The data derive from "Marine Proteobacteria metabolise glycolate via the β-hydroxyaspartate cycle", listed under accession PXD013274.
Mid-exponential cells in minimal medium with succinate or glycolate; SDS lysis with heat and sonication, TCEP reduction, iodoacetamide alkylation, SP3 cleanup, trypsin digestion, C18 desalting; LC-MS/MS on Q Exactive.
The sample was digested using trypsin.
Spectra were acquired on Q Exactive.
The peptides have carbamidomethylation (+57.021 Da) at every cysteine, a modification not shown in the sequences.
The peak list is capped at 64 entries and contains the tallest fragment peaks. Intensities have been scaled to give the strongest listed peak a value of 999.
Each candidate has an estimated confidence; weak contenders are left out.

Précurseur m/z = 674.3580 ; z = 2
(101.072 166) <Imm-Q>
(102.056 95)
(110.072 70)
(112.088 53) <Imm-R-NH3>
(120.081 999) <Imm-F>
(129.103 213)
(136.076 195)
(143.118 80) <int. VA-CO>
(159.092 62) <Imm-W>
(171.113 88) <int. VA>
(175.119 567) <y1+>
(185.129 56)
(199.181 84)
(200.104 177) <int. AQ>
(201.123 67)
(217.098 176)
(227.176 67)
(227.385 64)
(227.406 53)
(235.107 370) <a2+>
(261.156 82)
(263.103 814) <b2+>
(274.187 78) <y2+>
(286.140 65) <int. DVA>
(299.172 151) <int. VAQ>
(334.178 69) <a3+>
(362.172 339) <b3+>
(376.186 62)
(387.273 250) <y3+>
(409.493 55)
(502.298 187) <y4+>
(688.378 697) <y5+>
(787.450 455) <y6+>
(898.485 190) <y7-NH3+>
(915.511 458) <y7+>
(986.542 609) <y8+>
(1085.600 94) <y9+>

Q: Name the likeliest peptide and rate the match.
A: FDVAQVWDLVR
Estimated probability: 99%

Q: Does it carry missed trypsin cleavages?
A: It has none.